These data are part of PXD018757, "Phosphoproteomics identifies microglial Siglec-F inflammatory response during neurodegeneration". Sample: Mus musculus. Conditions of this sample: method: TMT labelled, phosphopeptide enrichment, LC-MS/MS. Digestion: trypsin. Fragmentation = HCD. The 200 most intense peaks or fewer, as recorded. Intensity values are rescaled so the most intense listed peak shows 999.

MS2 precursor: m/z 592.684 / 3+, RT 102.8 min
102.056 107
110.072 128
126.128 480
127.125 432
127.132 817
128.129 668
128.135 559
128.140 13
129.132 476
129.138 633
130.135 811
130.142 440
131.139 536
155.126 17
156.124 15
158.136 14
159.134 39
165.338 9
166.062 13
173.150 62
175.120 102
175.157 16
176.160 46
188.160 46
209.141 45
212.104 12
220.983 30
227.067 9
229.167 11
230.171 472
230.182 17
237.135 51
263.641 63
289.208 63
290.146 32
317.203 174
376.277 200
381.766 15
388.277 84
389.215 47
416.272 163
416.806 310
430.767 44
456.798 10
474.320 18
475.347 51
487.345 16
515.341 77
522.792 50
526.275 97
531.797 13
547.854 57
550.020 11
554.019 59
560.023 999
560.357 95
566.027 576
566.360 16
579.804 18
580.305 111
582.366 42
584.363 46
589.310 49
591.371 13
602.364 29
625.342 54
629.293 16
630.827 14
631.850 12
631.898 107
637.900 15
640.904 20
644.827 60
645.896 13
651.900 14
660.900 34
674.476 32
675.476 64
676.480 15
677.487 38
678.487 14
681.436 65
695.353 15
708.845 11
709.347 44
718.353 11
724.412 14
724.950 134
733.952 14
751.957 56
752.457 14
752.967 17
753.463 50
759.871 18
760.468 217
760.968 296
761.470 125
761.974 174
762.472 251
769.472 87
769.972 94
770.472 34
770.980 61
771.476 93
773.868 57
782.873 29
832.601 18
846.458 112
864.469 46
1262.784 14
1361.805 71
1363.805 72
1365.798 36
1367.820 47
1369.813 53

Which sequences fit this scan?
[TMT6plex]-SVVS[Phospho]FDK[TMT6plex]VK[TMT6plex]
Match probability: 99%

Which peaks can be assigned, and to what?
reporter 126.128, reporter 127.125, reporter 127.132, reporter 128.129, reporter 128.135, reporter 128.140, reporter 129.132, reporter 129.138, reporter 130.135, reporter 130.142, reporter 131.139, intact tag 230.171, a1 289.208, b1 317.203, y1 376.277, a2 388.277, b2 416.272, y3^2 416.806, y4^2 474.320, y2 475.347, a3 487.345, b3 515.341, y5^2 547.854, prec-H3PO4^3 560.023, prec-H3PO4^3 M+1 560.357, y6-H3PO4^2 582.366, b4-H3PO4 584.363, b7-H3PO4^2 602.364, y7-H3PO4^2 631.898, b8-H3PO4^2 651.900, y8-H3PO4^2 681.436, y3 832.601, b6-H3PO4 846.458, y7-H3PO4 1262.784

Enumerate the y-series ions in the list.
y1, y2, y3, y4 and y5.

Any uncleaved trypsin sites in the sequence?
n = 1; after K7.

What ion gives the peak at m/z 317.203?
m/z 317.203: b1, the first residue (S), charge 1+.

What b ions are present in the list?
b1, b2 and b3.